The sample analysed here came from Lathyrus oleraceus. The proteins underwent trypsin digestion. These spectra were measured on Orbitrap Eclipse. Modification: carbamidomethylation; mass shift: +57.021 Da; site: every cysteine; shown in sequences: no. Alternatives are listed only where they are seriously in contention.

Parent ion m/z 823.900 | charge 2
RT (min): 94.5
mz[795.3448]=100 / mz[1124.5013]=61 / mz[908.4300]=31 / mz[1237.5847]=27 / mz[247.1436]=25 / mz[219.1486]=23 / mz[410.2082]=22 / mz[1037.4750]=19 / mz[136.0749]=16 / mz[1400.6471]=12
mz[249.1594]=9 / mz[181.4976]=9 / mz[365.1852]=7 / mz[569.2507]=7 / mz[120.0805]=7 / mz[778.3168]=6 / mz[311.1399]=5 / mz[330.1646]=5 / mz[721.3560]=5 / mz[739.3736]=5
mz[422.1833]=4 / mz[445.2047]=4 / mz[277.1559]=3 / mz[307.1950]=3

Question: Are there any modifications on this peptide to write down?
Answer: No, there is none to report.

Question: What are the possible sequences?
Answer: VFYLSELPEFCSR
Conf.: very high, 99%

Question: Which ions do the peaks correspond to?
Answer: [(795.3448, "y6"), (1124.5013, "y9"), (908.4300, "y7"), (1237.5847, "y10"), (247.1436, "b2"), (219.1486, "a2"), (410.2082, "b3"), (1037.4750, "y8"), (136.0749, "Imm-Y"), (1400.6471, "y11"), (249.1594, "internal-YL-CO"), (569.2507, "y4"), (120.0805, "Imm-F"), (778.3168, "y6-NH3"), (311.1399, "internal-FY"), (330.1646, "internal-LSE"), (721.3560, "b6-H2O"), (739.3736, "b6"), (422.1833, "y3"), (277.1559, "internal-YL")]

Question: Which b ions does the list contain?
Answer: b2, b3 and b6.

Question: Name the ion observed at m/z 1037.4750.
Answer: The peak at m/z 1037.4750 is the ion y8, which here means the last 8 residues (ELPEFCSR), charge 1+.